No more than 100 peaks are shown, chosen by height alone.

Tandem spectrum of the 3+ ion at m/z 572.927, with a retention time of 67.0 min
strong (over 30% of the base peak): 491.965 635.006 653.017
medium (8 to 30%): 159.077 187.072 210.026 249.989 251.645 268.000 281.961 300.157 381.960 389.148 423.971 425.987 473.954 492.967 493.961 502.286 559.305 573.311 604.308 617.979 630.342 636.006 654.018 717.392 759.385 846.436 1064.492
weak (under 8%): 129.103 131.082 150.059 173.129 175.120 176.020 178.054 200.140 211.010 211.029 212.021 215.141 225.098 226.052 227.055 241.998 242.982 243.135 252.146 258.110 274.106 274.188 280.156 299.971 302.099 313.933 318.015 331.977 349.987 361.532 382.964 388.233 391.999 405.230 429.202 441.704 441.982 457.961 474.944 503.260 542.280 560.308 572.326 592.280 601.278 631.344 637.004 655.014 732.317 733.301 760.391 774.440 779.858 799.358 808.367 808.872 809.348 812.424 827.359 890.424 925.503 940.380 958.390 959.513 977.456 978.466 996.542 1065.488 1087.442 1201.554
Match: TGDEIHSSMEAGPMVR [0.99]
Intensity explained: 27%; Backbone bonds with an ion: 14 of 15; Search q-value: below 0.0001; Measured neutral mass: 1715.759 Da; Residues whose order the peaks leave open: E4-I5
Peak identities: 175.120 is y1, 274.188 is y2, 405.230 is y3, 502.286 is y4, 251.645 is y4(2+), 559.305 is y5, 280.156 is y5(2+), 630.342 is y6, 759.385 is y7, 890.424 is y8, 977.456 is y9, 1064.492 is y10, 1201.554 is y11, 601.278 is y11(2+), 779.858 is y14(2+), 808.367 is y15(2+), 159.077 is b2, 274.106 is b3, 827.359 is b8, 958.390 is b9, 1087.442 is b10, 243.135 is y4-17(2+), 542.280 is y5-17, 592.280 is y11-18(2+), 799.358 is y15-18(2+), 809.348 is b8-18, 940.380 is b9-18, 131.082 is a2, 258.110 is internal EAG, 302.099 is internal GDE, 389.148 is internal MEAG, 252.146 is y4(2+) iso1, 560.308 is y5 iso1, 631.344 is y6 iso1, 760.391 is y7 iso1, 808.872 is y15(2+) iso1, 978.466 is y9 iso1, 1065.488 is y10 iso1

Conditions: Enzymatic digestion was performed using trypsin. Instrument = Q Exactive.